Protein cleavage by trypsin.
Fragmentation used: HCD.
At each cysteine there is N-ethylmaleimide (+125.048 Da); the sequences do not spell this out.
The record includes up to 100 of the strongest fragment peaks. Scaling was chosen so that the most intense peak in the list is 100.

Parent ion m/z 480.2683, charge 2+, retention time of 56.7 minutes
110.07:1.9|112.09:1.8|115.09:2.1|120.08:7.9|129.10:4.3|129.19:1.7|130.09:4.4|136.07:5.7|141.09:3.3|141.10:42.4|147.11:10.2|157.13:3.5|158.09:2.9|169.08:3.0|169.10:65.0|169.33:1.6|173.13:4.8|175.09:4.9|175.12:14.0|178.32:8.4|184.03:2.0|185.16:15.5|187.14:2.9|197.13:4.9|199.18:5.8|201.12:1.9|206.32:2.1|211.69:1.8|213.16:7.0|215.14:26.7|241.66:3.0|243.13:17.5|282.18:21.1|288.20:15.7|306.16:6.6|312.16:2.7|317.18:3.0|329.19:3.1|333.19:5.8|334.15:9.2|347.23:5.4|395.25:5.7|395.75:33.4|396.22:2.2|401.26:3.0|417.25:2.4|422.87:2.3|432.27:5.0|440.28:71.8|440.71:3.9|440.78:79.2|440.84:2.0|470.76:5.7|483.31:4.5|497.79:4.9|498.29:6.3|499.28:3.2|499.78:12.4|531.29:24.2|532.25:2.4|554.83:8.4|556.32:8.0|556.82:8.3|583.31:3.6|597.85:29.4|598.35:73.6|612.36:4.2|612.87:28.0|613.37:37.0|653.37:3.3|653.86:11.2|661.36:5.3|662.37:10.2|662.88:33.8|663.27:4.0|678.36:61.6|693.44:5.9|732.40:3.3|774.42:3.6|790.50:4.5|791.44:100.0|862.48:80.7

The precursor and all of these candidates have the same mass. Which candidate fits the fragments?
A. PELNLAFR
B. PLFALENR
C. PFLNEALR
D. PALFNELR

(D)
Matches among the b and y ions: 2 for A, 3 for B, 3 for C and 10 for D.

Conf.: 99%
Fragment assignments: 791.44 [y_6] | 862.48 [y_7] | 169.10 [b_2] | 678.36 [y_5] | 141.10 [a_2] | 531.29 [y_4] | 282.18 [b_3] | 288.20 [y_2] | 175.12 [y_1] | 120.08 [imm. F] | 158.09 [y_1-NH3] | 417.25 [y_3] | 396.22 [y_6++] | 112.09 [imm. R-NH3]